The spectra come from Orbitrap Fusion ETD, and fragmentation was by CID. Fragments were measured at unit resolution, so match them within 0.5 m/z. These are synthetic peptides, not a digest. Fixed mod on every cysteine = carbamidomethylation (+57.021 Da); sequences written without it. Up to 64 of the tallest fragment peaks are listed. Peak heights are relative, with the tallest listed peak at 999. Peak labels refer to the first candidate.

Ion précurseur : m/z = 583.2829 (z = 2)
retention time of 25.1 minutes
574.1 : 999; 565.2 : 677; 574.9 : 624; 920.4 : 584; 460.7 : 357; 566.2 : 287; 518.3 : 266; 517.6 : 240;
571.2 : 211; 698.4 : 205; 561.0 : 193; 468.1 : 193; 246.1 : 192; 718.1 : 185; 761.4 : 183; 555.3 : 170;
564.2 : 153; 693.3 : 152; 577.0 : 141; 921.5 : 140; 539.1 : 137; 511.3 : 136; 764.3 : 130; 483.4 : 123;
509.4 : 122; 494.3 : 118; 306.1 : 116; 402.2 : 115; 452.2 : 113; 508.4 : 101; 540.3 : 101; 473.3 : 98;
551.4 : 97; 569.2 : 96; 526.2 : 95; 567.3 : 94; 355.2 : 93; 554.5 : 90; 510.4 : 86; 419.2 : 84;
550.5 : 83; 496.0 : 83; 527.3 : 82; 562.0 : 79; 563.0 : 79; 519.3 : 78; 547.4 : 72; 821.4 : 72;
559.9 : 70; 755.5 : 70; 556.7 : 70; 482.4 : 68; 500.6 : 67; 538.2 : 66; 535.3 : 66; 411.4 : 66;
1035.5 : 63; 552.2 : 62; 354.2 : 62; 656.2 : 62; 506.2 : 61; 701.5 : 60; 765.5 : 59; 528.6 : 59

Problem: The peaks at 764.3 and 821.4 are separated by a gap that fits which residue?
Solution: Gap: 57.1 | Match: glycine (G) | Residue mass: 57.0

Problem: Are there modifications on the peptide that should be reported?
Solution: No modifications to list.

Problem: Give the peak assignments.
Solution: 246.1 y2, 402.2 y4, 460.7 b9(2+), 468.1 b4, 473.3 y5, 547.4 b5-H2O, 565.2 b5, 566.2 b5 13C, 574.1 p-H2O(2+), 693.3 b6, 698.4 y7, 764.3 b7, 765.5 b7 13C, 821.4 b8, 920.4 b9, 921.5 b9 13C

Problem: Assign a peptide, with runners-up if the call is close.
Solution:
#1 NHSEPQAGVNL	0.99

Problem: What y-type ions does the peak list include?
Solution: y2, y4, y5 and y7.